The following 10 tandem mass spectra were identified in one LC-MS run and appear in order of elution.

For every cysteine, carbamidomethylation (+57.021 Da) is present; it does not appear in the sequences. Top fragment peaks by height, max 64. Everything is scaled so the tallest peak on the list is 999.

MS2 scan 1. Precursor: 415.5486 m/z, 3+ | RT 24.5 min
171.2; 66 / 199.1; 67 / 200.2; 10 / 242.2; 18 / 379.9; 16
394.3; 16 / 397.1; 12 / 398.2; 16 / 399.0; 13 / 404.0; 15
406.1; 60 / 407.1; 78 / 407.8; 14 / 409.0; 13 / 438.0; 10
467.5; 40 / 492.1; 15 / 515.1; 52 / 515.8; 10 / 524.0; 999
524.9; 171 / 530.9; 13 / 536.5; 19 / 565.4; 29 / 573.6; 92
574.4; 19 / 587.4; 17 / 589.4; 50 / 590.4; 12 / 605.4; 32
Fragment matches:
171.2 a2
199.1 b2
467.5 y8++
524.0 y9++
573.6 y10++
Candidate: VVLNSM[Oxidation]DVHSK
Conf.: fairly confident, 90%
Theoretical neutral mass: 1243.6231 Da
Precursor mass error: +0.7 ppm
Taxon: Mus musculus

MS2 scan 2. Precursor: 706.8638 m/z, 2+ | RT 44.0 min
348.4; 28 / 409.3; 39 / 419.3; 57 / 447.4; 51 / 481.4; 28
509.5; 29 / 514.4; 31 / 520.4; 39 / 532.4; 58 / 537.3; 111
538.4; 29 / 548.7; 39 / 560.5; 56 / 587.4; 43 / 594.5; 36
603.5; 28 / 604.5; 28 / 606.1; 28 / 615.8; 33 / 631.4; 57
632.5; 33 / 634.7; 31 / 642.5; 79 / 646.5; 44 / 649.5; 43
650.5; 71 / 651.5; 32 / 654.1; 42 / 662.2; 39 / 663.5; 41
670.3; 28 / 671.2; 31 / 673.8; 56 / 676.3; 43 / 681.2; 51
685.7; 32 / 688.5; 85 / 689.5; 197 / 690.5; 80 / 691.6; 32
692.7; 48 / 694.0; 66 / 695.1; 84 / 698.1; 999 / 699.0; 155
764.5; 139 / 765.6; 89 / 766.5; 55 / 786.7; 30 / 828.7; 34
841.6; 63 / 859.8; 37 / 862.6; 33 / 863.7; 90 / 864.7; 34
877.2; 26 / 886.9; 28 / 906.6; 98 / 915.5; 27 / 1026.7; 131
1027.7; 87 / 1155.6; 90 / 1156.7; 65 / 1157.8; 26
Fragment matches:
409.3 y3
520.4 y4-NH3
532.4 b4-H2O
537.3 y4
538.4 y4 13C
631.4 b5-H2O
649.5 b5
650.5 y5
651.5 y5 13C
698.1 prec-H2O++
764.5 y6
765.6 y6 13C
863.7 y7
864.7 y7 13C
1026.7 y8
1027.7 y8 13C
1155.6 y9
1156.7 y9 13C
Candidate: EKEYVNIQSFR
Conf.: confident, 99%
Theoretical neutral mass: 1411.7096 Da
Precursor mass error: +2.5 ppm
Taxon: Mus musculus

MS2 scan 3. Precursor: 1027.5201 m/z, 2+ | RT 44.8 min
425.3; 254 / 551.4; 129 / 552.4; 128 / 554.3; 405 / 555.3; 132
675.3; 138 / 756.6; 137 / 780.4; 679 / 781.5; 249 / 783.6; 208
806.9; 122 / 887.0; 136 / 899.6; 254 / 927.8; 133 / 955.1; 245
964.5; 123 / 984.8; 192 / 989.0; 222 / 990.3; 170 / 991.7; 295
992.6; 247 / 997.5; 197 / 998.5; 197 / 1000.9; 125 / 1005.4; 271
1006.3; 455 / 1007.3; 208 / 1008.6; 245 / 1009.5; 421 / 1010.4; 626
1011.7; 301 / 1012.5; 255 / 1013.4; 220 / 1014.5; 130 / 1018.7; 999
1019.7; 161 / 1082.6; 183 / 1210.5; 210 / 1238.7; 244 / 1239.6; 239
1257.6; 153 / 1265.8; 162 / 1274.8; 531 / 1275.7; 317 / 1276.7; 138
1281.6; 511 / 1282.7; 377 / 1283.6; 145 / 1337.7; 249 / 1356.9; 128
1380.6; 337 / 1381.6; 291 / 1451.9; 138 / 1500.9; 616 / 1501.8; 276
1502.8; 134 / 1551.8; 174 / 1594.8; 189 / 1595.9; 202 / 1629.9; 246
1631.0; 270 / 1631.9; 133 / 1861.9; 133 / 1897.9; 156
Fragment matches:
425.3 y3 or b5-H2O
554.3 y4
555.3 y4 13C
756.6 b8
780.4 y6
781.5 y6 13C
899.6 y15++
1018.7 prec-H2O++
1082.6 y8-NH3
1274.8 b12
1275.7 b12 13C
1500.9 b14
1501.8 b14 13C
1594.8 y13-NH3
1595.9 y13-NH3 13C
1629.9 b15
1631.0 b15 13C
1861.9 b17-H2O
Candidate: AGQSVTIVAQYRPEEYSR
Conf.: fairly confident, 90%
Theoretical neutral mass: 2053.0229 Da
Precursor mass error: +1.4 ppm
Taxon: Mus musculus

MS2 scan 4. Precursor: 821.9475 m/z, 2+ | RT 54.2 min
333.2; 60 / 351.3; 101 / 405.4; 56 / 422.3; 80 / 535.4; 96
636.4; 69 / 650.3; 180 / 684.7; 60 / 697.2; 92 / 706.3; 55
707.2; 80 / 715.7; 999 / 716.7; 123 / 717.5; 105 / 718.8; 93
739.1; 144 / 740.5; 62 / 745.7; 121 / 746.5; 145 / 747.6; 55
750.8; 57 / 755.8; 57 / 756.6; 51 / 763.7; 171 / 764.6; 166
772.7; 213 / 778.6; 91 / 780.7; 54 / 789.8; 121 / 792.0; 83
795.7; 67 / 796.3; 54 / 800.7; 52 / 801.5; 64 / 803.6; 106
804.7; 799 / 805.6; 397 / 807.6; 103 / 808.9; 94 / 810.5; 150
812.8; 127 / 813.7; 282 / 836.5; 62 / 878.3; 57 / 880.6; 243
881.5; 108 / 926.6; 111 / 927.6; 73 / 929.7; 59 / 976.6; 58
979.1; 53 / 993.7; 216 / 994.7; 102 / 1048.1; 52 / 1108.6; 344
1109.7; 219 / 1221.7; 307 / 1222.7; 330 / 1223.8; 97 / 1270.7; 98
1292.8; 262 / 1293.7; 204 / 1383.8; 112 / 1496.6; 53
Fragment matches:
333.2 b3-H2O
351.3 b3
405.4 b4-NH3
422.3 b4
535.4 b5
650.3 b6
715.7 y12++
746.5 b7-NH3
747.6 b7-NH3 13C
763.7 b7 or y13-H2O++
772.7 y13++
880.6 y7
881.5 y7 13C
926.6 b8
927.6 b8 13C
976.6 y8-NH3
993.7 y8
994.7 y8 13C
1108.6 y9
1109.7 y9 13C
1221.7 y10
1270.7 b11
1292.8 y11
1293.7 y11 13C
1383.8 b12
1496.6 b13
Candidate: VNHALDLYNTEILK
Conf.: confident, 99%
Theoretical neutral mass: 1641.8726 Da
Precursor mass error: +4.8 ppm
Taxon: Mus musculus

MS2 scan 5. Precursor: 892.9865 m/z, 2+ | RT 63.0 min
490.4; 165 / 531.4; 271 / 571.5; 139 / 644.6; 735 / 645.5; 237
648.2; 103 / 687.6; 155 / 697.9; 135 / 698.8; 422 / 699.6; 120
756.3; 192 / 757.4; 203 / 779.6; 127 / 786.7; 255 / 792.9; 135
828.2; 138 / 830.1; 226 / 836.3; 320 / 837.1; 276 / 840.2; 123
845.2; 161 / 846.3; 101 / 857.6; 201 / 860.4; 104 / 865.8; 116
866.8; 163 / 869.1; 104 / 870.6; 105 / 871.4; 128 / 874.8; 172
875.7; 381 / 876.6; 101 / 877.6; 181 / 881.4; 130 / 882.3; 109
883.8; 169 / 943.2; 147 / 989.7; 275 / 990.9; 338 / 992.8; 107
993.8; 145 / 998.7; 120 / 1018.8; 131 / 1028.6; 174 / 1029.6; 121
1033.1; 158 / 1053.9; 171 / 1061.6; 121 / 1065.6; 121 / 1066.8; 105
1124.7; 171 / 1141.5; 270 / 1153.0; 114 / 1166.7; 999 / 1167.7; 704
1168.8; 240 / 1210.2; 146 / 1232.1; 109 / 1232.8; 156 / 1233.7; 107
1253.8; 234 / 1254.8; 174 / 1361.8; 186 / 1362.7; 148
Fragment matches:
644.6 y6
645.5 y6 13C
757.4 y7
779.6 b7-NH3
836.3 y15++
870.6 y8-H2O
989.7 y9
1028.6 b9
1029.6 b9 13C
1124.7 b10-NH3
1141.5 b10
1232.8 y11
1233.7 y11 13C
1361.8 y12
1362.7 y12 13C
Candidate: IPNVENETMIPVLTSK
Conf.: fairly confident, 90%
Theoretical neutral mass: 1783.9390 Da
Precursor mass error: +10.9 ppm
Taxon: Mus musculus

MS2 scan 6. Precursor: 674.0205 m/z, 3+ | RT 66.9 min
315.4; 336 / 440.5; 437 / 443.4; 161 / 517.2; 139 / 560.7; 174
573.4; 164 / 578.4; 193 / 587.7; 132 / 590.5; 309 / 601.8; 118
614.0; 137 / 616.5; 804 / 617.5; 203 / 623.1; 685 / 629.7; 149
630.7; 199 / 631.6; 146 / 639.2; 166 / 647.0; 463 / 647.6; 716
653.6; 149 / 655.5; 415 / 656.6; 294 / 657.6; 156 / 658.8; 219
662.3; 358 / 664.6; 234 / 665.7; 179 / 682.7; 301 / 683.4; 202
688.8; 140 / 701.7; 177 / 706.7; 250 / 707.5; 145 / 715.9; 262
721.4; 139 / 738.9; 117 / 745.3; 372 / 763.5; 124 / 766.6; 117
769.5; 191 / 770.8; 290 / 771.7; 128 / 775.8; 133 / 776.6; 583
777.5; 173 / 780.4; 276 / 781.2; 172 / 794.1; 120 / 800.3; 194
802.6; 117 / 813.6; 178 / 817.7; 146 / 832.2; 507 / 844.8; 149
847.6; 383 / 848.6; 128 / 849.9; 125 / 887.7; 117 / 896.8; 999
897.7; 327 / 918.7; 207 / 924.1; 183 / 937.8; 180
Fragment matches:
315.4 y3
443.4 y4
587.7 b12++
590.5 y5
623.1 b13++
683.4 b8-NH3
775.8 y15++
776.6 y7
777.5 y7 13C
813.6 b9
847.6 y8
848.6 y8 13C
918.7 y18++
937.8 b19++
Candidate: AIAQSGTALSSWAVSFQPAK
Conf.: confident, 99%
Theoretical neutral mass: 2019.0425 Da
Precursor mass error: -1.4 ppm
Taxon: Mus musculus

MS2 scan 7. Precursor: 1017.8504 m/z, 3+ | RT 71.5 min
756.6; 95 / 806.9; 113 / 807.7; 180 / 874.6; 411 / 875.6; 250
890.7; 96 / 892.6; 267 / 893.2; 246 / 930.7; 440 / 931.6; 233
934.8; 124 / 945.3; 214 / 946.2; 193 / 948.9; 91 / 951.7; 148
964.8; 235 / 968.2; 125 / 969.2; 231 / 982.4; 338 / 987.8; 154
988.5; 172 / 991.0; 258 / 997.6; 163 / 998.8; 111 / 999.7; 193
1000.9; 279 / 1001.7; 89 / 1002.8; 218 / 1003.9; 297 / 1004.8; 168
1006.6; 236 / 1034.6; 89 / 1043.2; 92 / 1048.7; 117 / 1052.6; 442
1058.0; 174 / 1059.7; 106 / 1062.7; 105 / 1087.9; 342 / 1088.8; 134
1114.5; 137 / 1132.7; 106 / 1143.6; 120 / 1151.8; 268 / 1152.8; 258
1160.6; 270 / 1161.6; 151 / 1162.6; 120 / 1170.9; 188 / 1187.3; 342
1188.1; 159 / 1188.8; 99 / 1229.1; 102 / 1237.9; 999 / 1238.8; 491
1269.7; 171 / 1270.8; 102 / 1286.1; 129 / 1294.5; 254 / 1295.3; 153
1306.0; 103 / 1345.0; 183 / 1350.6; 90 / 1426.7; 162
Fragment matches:
756.6 y13++
806.9 y14++
930.7 y8
931.6 y8 13C
945.3 y16++ or y25-H2O+++
1002.8 y17++
1048.7 b10
1059.7 y9
1087.9 y19++
1151.8 y20++
1187.3 y21++
1237.9 y22++
1269.7 y11
1270.8 y11 13C
1294.5 y23++
1345.0 y24++
Candidate: AEYTLTAQAVDFETNKPLEPPSEFIIK
Conf.: fairly confident, 90%
Theoretical neutral mass: 3050.5488 Da
Precursor mass error: -6.4 ppm

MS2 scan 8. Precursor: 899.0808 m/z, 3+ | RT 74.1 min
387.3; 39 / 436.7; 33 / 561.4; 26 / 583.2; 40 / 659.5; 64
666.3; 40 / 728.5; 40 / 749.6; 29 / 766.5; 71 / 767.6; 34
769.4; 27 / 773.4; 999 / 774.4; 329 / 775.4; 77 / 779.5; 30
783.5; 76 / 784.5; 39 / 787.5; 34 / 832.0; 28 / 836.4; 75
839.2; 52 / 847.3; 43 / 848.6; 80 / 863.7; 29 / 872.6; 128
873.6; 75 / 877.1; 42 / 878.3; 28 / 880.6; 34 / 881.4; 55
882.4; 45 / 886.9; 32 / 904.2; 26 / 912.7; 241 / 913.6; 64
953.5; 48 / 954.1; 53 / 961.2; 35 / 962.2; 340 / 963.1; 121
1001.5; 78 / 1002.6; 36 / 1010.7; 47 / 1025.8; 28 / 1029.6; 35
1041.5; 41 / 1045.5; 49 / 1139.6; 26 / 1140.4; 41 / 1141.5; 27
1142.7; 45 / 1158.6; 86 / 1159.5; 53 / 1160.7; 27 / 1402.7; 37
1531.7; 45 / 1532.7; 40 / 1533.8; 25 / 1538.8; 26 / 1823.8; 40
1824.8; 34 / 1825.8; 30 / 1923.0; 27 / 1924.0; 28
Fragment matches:
387.3 y7++
561.4 y5
769.4 y13++
773.4 y7
774.4 y7 13C
783.5 b8
784.5 b8 13C
872.6 y8
873.6 y8 13C
881.4 b9-NH3
912.7 b16++
962.2 b17++
1001.5 y9
1002.6 y9 13C
1010.7 b18++
1045.5 b10
1158.6 b11
1159.5 b11 13C
1402.7 b13
1531.7 b14
1532.7 b14 13C
1823.8 b16
1824.8 b16 13C
1923.0 b17
1924.0 b17 13C
Candidate: GLPSNNSLDFLDEEYEVPDLDGTR
Conf.: fairly confident, 90%
Theoretical neutral mass: 2694.2297 Da
Precursor mass error: -3.4 ppm

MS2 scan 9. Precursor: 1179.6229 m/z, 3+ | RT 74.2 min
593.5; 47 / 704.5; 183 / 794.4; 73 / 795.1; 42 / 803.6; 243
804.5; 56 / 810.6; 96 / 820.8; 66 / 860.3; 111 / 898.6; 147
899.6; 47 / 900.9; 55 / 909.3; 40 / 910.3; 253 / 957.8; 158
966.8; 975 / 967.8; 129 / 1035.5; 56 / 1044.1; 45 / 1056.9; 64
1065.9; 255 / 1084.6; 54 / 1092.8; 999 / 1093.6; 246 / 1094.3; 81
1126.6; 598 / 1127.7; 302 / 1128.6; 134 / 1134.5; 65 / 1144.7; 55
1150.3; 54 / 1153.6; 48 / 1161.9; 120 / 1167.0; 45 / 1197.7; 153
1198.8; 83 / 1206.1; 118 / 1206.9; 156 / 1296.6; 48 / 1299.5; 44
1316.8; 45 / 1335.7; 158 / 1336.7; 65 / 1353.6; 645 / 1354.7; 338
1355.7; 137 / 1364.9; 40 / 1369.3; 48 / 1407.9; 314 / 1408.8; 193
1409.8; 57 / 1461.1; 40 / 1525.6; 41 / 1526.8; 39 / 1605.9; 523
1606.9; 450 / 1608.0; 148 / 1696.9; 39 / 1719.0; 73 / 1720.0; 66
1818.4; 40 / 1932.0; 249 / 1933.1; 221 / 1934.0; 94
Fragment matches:
704.5 y13++
810.6 b8
860.3 b18++ or y16++
898.6 y8
899.6 y8 13C
910.3 b19++
966.8 b20++ or y18++
1044.1 y20++
1065.9 b22++
1092.8 y21++
1126.6 y10
1127.7 y10 13C
1150.3 y22++
1153.6 a12
1161.9 b24-H2O++ or b24-NH3++
1197.7 y11
1198.8 y11 13C
1206.1 b25++
1335.7 y26++ or b14-H2O
1353.6 b14
1354.7 b14 13C
1407.9 y13
1408.8 y13 13C
1605.9 y15
1606.9 y15 13C
1719.0 y16
1720.0 y16 13C
1932.0 b20
Candidate: EAVRPSAVGEGQGDPPGDVLPTPLAPMPLAEVELK
Conf.: fairly confident, 90%
Theoretical neutral mass: 3535.8232 Da
Precursor mass error: +6.7 ppm
Taxon: Mus musculus

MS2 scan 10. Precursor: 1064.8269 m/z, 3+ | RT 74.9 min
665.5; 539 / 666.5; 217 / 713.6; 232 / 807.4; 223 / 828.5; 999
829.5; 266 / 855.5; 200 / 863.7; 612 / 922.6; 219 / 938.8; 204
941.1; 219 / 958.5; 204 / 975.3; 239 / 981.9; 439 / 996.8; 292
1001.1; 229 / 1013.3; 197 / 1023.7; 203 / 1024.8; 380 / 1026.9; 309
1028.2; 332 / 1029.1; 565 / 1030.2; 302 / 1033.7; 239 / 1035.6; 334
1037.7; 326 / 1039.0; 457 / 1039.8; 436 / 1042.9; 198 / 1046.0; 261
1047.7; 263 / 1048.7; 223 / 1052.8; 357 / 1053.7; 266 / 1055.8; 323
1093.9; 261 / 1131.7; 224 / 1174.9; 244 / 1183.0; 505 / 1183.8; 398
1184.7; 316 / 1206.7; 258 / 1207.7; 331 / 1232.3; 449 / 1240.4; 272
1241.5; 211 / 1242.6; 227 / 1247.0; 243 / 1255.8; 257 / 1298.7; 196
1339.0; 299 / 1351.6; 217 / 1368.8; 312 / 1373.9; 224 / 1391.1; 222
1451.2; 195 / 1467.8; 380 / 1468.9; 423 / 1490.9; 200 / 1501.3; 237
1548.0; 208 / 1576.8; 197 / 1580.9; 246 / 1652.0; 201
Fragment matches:
665.5 y5
666.5 y5 13C
713.6 b6
828.5 y6 or b7
863.7 y14++
1024.8 b9
1052.8 b19-H2O++
1183.0 y20++ or b21++
1255.8 b22-H2O++
1298.7 y10
1368.8 b12
1391.1 y23++
1467.8 b13
1468.9 b13 13C
1580.9 b14
1652.0 b15
Candidate: EALVNWDPVDQTVLANEQVNEYGCSWR
Conf.: fairly confident, 90%
Theoretical neutral mass: 3191.4618 Da
Precursor mass error: -0.9 ppm
Taxon: Mus musculus

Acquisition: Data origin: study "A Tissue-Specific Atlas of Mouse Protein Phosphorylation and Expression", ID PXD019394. Organism: Mus musculus. Part of a tissue atlas of mouse protein expression and phosphorylation across nine tissues. These runs hold brain protein expression profiled by GeLC-MS, with 12 gel slices, and testis phosphoproteome profiled by SCX fractionation and IMAC enrichment, with 12 fractions each injected twice. Sample conditions: run type: fraction series; material: brain; extract: whole proteome, in-gel tryptic digest; fraction: 5. The peptides come from proteins digested with trypsin. The fragmentation method was CID, and the measurements were made on LTQ Orbitrap. Fragment tolerance: 0.5 m/z.